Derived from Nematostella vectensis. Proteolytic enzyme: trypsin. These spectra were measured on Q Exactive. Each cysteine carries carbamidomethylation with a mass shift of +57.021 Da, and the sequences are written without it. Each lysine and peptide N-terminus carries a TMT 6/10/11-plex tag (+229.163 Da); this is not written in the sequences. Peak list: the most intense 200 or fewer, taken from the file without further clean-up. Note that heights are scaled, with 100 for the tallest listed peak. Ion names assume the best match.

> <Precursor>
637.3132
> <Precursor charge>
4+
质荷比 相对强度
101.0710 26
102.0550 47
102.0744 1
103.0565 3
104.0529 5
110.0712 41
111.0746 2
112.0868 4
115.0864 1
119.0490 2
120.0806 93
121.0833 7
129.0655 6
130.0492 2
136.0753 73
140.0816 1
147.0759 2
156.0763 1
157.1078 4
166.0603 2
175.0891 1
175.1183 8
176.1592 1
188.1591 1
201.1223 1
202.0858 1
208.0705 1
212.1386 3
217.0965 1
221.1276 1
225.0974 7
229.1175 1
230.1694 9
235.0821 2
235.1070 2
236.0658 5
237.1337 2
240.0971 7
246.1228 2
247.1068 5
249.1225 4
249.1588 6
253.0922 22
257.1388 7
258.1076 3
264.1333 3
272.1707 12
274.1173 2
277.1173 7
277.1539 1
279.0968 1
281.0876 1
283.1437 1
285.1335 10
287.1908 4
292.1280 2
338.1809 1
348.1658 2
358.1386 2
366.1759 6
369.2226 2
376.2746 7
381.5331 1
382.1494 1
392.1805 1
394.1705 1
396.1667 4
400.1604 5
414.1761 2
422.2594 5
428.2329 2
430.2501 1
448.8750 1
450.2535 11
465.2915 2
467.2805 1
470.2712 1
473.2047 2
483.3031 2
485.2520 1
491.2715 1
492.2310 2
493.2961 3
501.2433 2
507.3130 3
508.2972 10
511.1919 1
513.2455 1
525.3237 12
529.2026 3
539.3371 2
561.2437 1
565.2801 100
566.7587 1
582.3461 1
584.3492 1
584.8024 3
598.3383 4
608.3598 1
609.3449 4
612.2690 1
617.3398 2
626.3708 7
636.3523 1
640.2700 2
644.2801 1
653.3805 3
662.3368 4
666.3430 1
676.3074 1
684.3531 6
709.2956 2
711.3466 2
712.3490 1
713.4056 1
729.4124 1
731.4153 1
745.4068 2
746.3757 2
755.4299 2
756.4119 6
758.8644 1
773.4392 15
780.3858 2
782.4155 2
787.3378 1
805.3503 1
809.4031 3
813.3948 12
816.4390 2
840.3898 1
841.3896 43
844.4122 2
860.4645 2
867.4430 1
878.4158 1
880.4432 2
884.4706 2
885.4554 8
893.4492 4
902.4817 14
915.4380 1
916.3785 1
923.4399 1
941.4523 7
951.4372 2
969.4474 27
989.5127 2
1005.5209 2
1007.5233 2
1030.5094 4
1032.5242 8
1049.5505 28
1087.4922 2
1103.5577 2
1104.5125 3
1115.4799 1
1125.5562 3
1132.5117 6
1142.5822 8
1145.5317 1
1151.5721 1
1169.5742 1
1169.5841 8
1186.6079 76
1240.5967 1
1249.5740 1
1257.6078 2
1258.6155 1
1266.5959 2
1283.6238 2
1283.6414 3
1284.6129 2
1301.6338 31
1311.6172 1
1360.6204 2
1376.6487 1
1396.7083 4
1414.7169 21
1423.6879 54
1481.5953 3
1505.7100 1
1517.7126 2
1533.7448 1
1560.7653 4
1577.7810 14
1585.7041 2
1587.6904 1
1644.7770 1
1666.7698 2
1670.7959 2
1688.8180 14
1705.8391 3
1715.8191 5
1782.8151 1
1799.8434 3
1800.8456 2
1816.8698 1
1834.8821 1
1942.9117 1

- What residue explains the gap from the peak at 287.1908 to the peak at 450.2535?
  The gap equals 163.0627 and corresponds to tyrosine (Y), which has a residue mass of 163.0633.

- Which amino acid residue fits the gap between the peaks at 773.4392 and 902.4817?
  Difference 129.0425, in line with glutamate (E) (residue mass 129.0426).

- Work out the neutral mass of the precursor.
  The m/z less the proton mass (1.00728), all multiplied by 4, is 2545.224 Da.

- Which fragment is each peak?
  y1 175.1183, y2 272.1707, y4 525.3237, y5 626.3708, y6 773.4392, y7 902.4817, y8 1049.5505, y9 1186.6079, y10 1301.6338, y11 1414.7169, y12 1577.7810, y13 1705.8391, y14 1834.8821, b1 287.1908, b2 450.2535, b3 565.2801, b5 841.3896, b6 969.4474, b7 1132.5117, b9 1360.6204, y1-H2O 157.1078, y4-H2O 507.3130, y4-NH3 508.2972, y5-H2O 608.3598, y5-NH3 609.3449, y6-H2O 755.4299, y6-NH3 756.4119, y7-H2O 884.4706, y7-NH3 885.4554, y8-NH3 1032.5242, y9-NH3 1169.5841, y9-H2O^2+ 584.8024, y10-H2O 1283.6238, y11-H2O 1396.7083, y12-NH3 1560.7653, y12-H2O^2+ 780.3858, y13-NH3 1688.8180, y13-H2O^2+ 844.4122, y14-H2O 1816.8698, b6-H2O 951.4372, b7-NH3 1115.4799, a2 422.2594, a5 813.3948, a6 941.4523, a7 1104.5125, int ID-CO 201.1223, int FT-CO 221.1276, int DH-CO 225.0974, int ID 229.1175, int EQ-H2O 240.0971, int FT 249.1225, int YI-CO 249.1588, int DH 253.0922, int HF-CO 257.1388, int EQ 258.1076, int QY-CO 264.1333, int FE 277.1173, int YI 277.1539, int YD 279.0968, int HF 285.1335, int QY 292.1280, int IDH 366.1759, int YID 392.1805, int HFE-H2O 396.1667, int DHF 400.1604, int HFE 414.1761, int IDHF 513.2455, int DHFE 529.2026, int HFEF 561.2437, immonium Q 101.0710, immonium E 102.0550, immonium H 110.0712, immonium R-NH3 112.0868, immonium F 120.0806, immonium Y 136.0753, tag ion 230.1694, immonium Q isotope 102.0744, immonium H isotope 111.0746, immonium F isotope 121.0833

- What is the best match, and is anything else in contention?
  GYDFEQYIDHFEFTPRPR [firm, 99%]

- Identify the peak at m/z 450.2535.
  You are looking at b2 at m/z 450.2535, which corresponds to the first 2 residues (GY), charge 1+.

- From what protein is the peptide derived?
  Thymus-specific serine protease (NEMVEDRAFT_v1g175585, A7SYK4), residues 58 to 75.